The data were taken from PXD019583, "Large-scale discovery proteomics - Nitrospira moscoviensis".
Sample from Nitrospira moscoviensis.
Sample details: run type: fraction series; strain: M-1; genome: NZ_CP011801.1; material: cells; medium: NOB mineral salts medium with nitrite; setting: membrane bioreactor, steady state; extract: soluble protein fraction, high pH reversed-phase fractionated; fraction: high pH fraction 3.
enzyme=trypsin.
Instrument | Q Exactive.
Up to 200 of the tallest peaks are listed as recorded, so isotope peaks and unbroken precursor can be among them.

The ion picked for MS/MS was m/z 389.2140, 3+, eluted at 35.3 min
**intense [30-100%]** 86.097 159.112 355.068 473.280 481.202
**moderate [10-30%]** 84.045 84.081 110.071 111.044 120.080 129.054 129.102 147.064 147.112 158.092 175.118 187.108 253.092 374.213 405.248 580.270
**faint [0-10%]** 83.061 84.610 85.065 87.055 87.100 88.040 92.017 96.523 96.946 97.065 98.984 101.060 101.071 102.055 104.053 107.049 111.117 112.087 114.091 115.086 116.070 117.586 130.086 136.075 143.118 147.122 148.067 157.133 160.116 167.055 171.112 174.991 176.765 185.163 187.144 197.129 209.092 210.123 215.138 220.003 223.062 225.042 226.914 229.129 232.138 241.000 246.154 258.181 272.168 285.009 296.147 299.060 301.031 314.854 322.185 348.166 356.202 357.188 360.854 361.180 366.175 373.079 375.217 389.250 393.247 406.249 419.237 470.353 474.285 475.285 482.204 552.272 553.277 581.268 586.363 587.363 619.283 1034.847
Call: HDLDVIVQAR
Match probability: 0.99
Mods: none
Monoisotopic mass: 1164.6251 Da
Precursor error: -4.2 ppm
Explained intensity: 43%
Bonds covered: 8 of 9
Taxon: Nitrospira moscoviensis
Residues whose order the peaks leave open: H1-D2
Fragment assignments:
84.045,imm Q-17
86.097,imm L/I
87.100,imm L/I 13C
88.040,imm D
101.071,imm Q
110.071,imm H
112.087,imm R-17
158.092,y1-17
175.118,y1
229.129,y2-17
246.154,y2
253.092,b2
348.166,b3-18
356.202,y3-18
357.188,y3-17
366.175,b3
374.213,y3
375.217,y3 13C
473.280,y4
474.285,y4 13C
475.285,y4 13C2
481.202,b4
482.204,b4 13C
552.272,a5
553.277,a5 13C
580.270,b5
581.268,b5 13C
586.363,y5
587.363,y5 13C